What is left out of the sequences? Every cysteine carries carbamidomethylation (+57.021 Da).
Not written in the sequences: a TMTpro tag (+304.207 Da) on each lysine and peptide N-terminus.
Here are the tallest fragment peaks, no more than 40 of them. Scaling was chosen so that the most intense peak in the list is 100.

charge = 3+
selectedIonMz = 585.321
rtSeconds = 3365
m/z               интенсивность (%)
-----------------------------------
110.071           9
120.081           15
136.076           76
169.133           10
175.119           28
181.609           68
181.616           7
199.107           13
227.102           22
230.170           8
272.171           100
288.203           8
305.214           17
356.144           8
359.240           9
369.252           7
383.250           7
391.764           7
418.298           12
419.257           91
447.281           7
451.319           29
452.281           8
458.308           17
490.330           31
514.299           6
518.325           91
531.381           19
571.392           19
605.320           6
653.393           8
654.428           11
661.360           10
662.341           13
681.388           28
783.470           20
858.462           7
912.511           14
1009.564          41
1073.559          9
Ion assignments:
175.119 → y1 +R
288.203 → y2 +L
359.240 → y3 +A
458.308 → y4 +V
571.392 → y5 +I
1073.559 → y9
419.257 → b1 +N
518.325 → b2 +V
681.388 → b3 +Y
654.428 → y6-CH4SO
783.470 → y7-CH4SO
912.511 → y8-CH4SO
1009.564 → y9-CH4SO
490.330 → a2
653.393 → a3
199.107 → int PE-CO
227.102 → int PE
356.144 → int PEE
136.076 → imm Y
305.214 → whole tag
Suggested sequence: NVYPEEM(+15.99)IVALR (confident)
Calculated monoisotopic mass: 1752.9405 Da
Explained intensity: 61%
Bonds covered: 8 of 11
Measured neutral mass: 1752.941 Da
Residues whose order the peaks leave open: P4-M7

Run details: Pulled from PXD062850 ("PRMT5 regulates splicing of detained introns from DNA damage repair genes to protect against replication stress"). Derived from Homo sapiens. Sample conditions: material: Merkel cell carcinoma cells. enzyme=trypsin. Mass spectrometer Orbitrap Eclipse, fragmentation HCD.